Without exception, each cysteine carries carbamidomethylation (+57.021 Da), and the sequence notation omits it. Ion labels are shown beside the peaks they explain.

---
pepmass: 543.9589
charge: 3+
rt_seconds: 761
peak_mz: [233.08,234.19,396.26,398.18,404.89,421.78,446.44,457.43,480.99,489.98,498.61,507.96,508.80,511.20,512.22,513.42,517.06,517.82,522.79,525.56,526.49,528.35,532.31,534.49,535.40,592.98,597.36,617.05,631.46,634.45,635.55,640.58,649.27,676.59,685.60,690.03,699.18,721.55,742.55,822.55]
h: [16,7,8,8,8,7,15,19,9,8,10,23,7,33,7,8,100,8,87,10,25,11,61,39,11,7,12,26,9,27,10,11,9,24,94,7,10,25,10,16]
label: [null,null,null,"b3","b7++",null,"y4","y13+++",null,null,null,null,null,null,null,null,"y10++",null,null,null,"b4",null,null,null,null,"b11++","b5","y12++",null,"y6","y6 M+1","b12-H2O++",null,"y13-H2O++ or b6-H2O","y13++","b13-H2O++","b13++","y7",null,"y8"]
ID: M(+15.99)IHKAPNTSSTIVSK (prob. 99%)
Modifications: oxidation on M1
Molecular formula: C69H120N20O23S
Calculated monoisotopic mass: 1628.8556 Da
Precursor mass error: -0.4 ppm
Intensity explained: 53%
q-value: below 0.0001
Protein match: Iron-sulfur cluster assembly SufBD family protein SAV0846 (SAV0846, Q99VF9)
Position in protein: 331-345
Protein's organism: Staphylococcus aureus
Stretches of unproven order: M1-I2, P6-N7, S10-T11, I12-V13, S14-K15

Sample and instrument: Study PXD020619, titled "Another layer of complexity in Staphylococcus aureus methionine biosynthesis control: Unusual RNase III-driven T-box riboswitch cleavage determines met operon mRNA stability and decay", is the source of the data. The material is from Staphylococcus aureus subsp. aureus str. Newman. Sample conditions: strain: Newman; material: cells; medium: chemically defined medium without methionine; treatment: methionine addition after methionine deprivation; dose: 10 mM methionine; time: 60 min after methionine addition; method: Orbitrap Elite, label-free. Protease for the digest: trypsin. The experiment used CID for fragmentation. Expect fragment mass errors of up to 0.5 m/z.